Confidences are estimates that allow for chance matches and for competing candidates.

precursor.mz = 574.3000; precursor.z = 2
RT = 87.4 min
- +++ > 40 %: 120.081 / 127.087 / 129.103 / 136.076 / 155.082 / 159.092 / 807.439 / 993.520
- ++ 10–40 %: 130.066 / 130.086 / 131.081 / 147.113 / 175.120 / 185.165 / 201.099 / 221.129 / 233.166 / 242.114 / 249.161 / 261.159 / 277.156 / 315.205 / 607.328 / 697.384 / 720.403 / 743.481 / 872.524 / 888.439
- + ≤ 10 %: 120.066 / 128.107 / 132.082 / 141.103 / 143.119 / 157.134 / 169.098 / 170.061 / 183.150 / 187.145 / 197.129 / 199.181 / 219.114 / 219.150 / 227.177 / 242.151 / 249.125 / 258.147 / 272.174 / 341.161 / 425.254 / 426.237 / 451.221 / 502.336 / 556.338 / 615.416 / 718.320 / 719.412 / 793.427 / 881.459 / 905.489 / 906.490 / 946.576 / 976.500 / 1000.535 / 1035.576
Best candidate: GPWSLRPSFT, very strong
Modified residues: none | Chemical formula: C54H78N14O14 | Error: +2.8 ppm | Intensity explained: 41% | Bonds covered: 7 of 9 | Stretches of unproven order: G1-P2, P7-S8
Peak assignments: 120.081 -> imm(F); 807.439 -> y7; 127.087 -> a2; 159.092 -> imm(W); 993.520 -> y8; 155.082 -> b2; 720.403 -> y6; 607.328 -> y5; 697.384 -> b6; 451.221 -> y4; 341.161 -> b3; 249.125 -> y2-18; 120.066 -> y1; 976.500 -> y8-17; 881.459 -> b8

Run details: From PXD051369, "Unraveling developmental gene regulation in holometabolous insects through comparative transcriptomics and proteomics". Origin (species): Bombyx mori. Conditions of this sample: material: whole animal; time: pupa, day 3 post-pupation; stage: pupa. The protease used was trypsin. Precursors were fragmented using HCD; instrument: Orbitrap Exploris 480.